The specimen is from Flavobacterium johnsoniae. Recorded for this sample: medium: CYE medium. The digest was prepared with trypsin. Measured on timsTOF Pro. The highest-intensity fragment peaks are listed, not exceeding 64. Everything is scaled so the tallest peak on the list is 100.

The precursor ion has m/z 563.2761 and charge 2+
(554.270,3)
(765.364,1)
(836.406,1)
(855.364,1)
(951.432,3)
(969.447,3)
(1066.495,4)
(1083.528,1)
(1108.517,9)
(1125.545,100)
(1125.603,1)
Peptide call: RPNYSFADR, probability 90%
Monoisotopic mass: 1124.5363 Da
Precursor mass error: +1.2 ppm
Intensity explained: 88%
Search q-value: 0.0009
Species: Flavobacterium johnsoniae
Neutral mass: 1124.538 Da
Peptide ends: one end was not made by the enzyme
Explained peaks:
m/z 554.270: parent-18^2
m/z 765.364: b6
m/z 836.406: b7
m/z 855.364: y7-17
m/z 951.432: b8
m/z 969.447: y8
m/z 1125.545: parent